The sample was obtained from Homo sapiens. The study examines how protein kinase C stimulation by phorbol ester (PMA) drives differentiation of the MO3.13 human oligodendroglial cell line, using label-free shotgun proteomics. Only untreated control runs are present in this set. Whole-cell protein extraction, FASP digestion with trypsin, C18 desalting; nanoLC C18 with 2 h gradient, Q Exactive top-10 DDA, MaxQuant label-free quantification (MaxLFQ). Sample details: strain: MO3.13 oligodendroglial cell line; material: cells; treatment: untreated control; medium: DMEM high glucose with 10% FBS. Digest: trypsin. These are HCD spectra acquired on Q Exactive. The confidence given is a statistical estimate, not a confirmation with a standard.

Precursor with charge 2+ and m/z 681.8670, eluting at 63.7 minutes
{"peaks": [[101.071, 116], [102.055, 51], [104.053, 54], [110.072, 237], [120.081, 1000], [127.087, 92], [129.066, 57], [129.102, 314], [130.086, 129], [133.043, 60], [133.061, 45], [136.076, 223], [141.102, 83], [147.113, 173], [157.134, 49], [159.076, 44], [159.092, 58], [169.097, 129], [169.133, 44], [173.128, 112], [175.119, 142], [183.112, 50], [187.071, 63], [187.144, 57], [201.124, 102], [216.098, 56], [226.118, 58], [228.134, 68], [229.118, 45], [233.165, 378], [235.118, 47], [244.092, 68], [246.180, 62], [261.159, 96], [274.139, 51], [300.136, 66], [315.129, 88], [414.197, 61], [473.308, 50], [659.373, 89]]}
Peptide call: FLDQSLGEQVVK, 90%
Modifications: none; Theoretical neutral mass: 1361.7191 Da; Explained intensity: 67%; Bonds covered: 5 of 11; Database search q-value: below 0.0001; Protein match: Small subunit processome component 20 homolog (UTP20, O75691); Protein positions: 2544-2555; Order not shown by the fragments: F1-L2, D3-L6, G7-E8, Q9-V10
Interpreted peaks: 147.113 y1; 246.180 y2; 473.308 y4; 659.373 y6; 261.159 b2; 129.102 y1-18; 130.086 y1-17; 233.165 a2; 159.076 int(GE-28); 173.128 int(SL-28); 183.112 int(SL-18); 187.071 int(GE); 201.124 int(SL); 216.098 int(QS); 228.134 int(QV); 229.118 int(LD); 244.092 int(DQ); 315.129 int(GEQ); 414.197 int(GEQV); 101.071 imm(Q); 102.055 imm(E); 120.081 imm(F)